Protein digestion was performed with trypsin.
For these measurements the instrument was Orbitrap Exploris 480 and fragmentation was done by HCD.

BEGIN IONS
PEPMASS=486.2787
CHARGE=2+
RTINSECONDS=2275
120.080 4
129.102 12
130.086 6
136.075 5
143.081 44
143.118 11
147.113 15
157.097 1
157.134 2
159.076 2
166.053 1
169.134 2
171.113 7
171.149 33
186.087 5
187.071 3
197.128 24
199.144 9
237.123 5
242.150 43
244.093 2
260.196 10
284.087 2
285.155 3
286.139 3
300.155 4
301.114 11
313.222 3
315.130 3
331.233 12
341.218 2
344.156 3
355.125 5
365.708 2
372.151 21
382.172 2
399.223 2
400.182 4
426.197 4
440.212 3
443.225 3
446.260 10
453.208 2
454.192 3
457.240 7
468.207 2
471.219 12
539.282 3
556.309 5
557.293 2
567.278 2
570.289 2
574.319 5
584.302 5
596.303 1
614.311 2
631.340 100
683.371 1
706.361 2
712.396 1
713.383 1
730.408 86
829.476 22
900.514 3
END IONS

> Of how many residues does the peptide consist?
A total of 10 residues.

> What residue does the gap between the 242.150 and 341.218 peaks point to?
They sit 99.068 apart, and that matches valine (V) (residue mass 99.068).

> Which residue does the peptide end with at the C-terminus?
K, that is, lysine.

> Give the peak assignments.
129.102  y1-18
130.086  y1-17
143.081  b2
143.118  internal AV-28
147.113  y1
157.097  internal VG
159.076  internal DA-28
171.113  internal AV
171.149  internal VV-28
186.087  internal GQ
187.071  internal DA
199.144  internal VV
242.150  b3
244.093  internal QD
260.196  y2
285.155  internal VGQ
300.155  internal DAI
301.114  internal GQD
313.222  y3-18
315.130  internal QDA
331.233  y3
341.218  b4
365.708  y7^2
372.151  internal GQDA
400.182  internal VGQD
446.260  y4
556.309  y5-18
557.293  y5-17
574.319  y5
614.311  y6-17
631.340  y6
712.396  y7-18
713.383  y7-17
730.408  y7
829.476  y8
900.514  y9

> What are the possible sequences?
AAVVGQDAIK
Reliability: confident
Competing matches: none found

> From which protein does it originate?
Mg-protoporphyrin IX chelatase (AXG93_93s1460, A0A176WSA2), residues 97 to 106.

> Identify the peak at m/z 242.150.
The ion observed at m/z 242.150 is b3. It represents the first 3 residues (AAV), charge 1+.

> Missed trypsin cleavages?
Zero missed sites.